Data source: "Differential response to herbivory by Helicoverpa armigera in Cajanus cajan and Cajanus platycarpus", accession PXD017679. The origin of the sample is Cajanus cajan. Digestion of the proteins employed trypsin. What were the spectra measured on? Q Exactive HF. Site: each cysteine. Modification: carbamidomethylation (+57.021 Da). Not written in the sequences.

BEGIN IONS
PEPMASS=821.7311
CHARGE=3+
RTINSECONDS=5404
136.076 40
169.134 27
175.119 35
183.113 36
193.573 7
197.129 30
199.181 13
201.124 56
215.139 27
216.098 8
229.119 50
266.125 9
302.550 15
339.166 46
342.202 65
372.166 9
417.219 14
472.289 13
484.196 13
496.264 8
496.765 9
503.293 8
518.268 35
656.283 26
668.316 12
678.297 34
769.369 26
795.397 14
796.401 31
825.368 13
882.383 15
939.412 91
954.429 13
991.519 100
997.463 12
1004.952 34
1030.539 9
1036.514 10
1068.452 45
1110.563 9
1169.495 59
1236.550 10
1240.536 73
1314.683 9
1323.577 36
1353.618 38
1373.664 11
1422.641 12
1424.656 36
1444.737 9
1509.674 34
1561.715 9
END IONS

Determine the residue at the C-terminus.
Arginine (R)

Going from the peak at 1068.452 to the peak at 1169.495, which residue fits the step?
The difference is 101.043, which corresponds to threonine (T), residue mass 101.048.

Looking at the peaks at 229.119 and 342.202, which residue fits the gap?
Gap: 113.083 | Match: leucine or isoleucine (L/I) | Residue mass: 113.084

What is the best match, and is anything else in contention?
- IDIITASMGHALATEGGFCTGNAR (confidence 99%)

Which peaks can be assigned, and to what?
175.119: y1, 197.129: int(IT-H2O), 201.124: a2, 215.139: int(IT), 229.119: b2, 266.125: int(GHA), 342.202: b3, 417.219: y4, 518.268: y5, 668.316: y13-H2O^2, 678.297: y6, 825.368: y7, 882.383: y8, 939.412: y9, 954.429: y19^2, 1004.952: y20^2, 1068.452: y10, 1110.563: b11, 1169.495: y11, 1240.536: y12, 1353.618: y13, 1424.656: y14, 1561.715: y15

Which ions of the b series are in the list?
b2, b3 and b11.

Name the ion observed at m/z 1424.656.
The identity of the m/z 1424.656 peak is y14: the last 14 residues (ALATEGGFCTGNAR), charge 1+.

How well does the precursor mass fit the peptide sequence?
Referenced to the computed m/z of 821.7300, the error is +1.3 ppm.